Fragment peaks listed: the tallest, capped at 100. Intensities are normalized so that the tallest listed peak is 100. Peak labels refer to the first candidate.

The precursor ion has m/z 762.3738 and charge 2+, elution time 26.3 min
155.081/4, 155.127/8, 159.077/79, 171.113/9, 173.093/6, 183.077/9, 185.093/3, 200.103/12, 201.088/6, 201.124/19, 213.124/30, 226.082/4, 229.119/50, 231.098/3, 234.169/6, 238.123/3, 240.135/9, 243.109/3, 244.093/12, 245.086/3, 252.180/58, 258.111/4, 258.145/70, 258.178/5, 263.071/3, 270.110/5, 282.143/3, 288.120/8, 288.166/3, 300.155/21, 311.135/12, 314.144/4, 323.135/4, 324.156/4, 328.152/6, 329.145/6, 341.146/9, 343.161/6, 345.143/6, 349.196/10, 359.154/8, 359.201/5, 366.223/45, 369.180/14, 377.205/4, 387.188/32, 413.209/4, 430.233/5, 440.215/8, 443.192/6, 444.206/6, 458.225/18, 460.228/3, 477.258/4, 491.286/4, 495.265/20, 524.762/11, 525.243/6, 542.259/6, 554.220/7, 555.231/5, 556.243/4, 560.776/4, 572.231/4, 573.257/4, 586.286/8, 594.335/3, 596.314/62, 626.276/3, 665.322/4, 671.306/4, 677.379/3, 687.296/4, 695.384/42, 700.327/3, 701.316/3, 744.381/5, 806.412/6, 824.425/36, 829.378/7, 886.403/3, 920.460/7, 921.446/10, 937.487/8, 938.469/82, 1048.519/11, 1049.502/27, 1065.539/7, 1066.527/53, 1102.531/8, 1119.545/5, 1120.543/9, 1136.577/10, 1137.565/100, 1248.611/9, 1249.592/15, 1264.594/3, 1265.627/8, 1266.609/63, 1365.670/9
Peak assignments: y1 +K(+8) (155.127), y2 +P (252.180), y3 +N (366.223), y4 +E (495.265), y5 +T (596.314), y6 +V (695.384), y7 +E (824.425), y8 +N (938.469), y9 +Q (1066.527), y10 +A (1137.565), y11 +E (1266.609), y12 +V (1365.670), b2 +SA (159.077), b3 +V (258.145), b4 +E (387.188), b5 +A (458.225), b6 +Q (586.286), b7 +N (700.327), y2-H2O (234.169), y3-NH3 (349.196), y4-H2O (477.258), y7-H2O (806.412), y8-H2O (920.460), y8-NH3 (921.446), y9-H2O (1048.519), y9-NH3 (1049.502), y9-H2O(2+) (524.762), y10-H2O (1119.545), y10-NH3 (1120.543), y10-NH3(2+) (560.776), y11-NH3 (1249.592), b3-H2O (240.135), b4-H2O (369.180), b5-H2O (440.215), a5 (430.233), int. AV (171.113), int. EA-CO (173.093), int. EA-H2O (183.077), int. AQ (200.103), int. EA (201.088), int. VT (201.124), int. NE-H2O (226.082), int. VE (229.119), int. TE (231.098), int. QN (243.109), int. NE (244.093), int. AVE-H2O (282.143), int. AVE (300.155), int. EAQ-H2O (311.135), int. AQN (314.144), int. ENP-H2O (323.135), int. EAQ (329.145), int. ENP (341.146), int. NEV (343.161), int. TEN (345.143), int. EAQN (443.192)
Proposed peptides:
- SAVEAQNEVTENPK(+8), probability 0.99
Chemical formula: C56[13C]6H102N16[15N]2O26
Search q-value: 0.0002
Organism: Homo sapiens
Neutral mass: 1522.733 Da

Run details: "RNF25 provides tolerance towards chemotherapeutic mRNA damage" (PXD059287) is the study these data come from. Origin (species): Homo sapiens. The sample: strain: HAP1; material: cells; dose: 5 µM; time: 4 hours; extract: diGly (ubiquitin remnant) peptide enrichment. Cleavage enzyme: trypsin. Fragmentation by HCD; spectra measured on Q Exactive Plus.